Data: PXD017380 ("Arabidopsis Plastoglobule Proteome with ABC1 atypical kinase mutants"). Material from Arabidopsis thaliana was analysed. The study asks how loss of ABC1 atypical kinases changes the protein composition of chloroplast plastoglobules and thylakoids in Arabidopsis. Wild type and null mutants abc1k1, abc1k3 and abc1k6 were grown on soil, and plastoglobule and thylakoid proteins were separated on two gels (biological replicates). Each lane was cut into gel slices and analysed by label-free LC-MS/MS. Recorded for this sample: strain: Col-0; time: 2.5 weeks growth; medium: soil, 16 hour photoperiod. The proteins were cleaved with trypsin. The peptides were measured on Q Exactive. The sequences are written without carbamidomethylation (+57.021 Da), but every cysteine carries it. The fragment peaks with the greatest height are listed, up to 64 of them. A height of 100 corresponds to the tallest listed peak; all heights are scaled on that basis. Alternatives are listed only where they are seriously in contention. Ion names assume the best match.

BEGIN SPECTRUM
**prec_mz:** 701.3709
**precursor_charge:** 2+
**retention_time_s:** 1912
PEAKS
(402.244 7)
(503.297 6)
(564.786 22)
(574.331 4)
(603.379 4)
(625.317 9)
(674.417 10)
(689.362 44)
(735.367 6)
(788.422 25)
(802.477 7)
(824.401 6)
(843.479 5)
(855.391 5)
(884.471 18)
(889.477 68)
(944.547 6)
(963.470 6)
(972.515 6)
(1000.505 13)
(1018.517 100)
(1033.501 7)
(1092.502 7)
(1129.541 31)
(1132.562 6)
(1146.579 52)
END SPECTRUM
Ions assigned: 402.244 = y3; 503.297 = y4; 574.331 = y5; 689.362 = y6; 788.422 = y7; 889.477 = y8; 1018.517 = y9; 1146.579 = y10; 1000.505 = b10; 1129.541 = y10-NH3; 564.786 = y10-H2O²⁺
Candidate: AAIQETVS(fo)ATLNR, probability 90%
PTMs: formylation on S8; Elemental formula: C58H100N18O22; Monoisotopic mass: 1400.7260 Da; Mass error: +0.9 ppm; Matched intensity: 77%; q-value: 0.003; Neutral mass: 1400.727 Da; Stretches of unproven order: A1-I3, L11-R13